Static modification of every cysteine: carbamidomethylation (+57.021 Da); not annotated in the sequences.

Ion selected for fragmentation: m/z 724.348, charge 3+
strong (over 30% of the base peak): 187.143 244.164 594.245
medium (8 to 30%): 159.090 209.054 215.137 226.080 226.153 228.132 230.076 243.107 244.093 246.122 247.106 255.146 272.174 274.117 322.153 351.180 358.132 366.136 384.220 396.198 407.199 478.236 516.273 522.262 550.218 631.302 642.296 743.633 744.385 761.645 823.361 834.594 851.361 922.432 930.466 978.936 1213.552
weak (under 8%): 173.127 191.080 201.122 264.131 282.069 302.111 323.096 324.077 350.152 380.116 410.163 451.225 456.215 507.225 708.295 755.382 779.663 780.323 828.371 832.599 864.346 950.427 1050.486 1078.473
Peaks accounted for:
244.16 → y2 +PK
516.27 → y5 +NGT
631.30 → y6 +D
744.39 → y7 +I
930.47 → y8 +W
978.94 → y16^2
215.14 → b2 +TL
594.25 → b5 +NQD(+21.98)
780.32 → b6 +W
851.36 → b7 +A
950.43 → b8 +V
1078.47 → b9 +Q
226.15 → y2-H2O
384.22 → y4-H2O
187.14 → a2
823.36 → a7
922.43 → a8
1050.49 → a9
228.13 → internal LN
230.08 → internal DN
243.11 → internal NQ
380.12 → internal NQD(+21.98)
159.09 → imm W
Best candidate: TLNQDWAVQYWIDNGTPK with a sodium ion in place of a proton (+21.982 Da) (unlocalised) (0.90)
Measured neutral mass: 2170.022 Da

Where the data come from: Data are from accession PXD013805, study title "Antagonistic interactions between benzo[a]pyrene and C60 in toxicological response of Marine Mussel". Sample organism: Mytilus galloprovincialis. Proteins were cut into peptides with trypsin. Mass spectrometer used: LTQ Orbitrap Velos.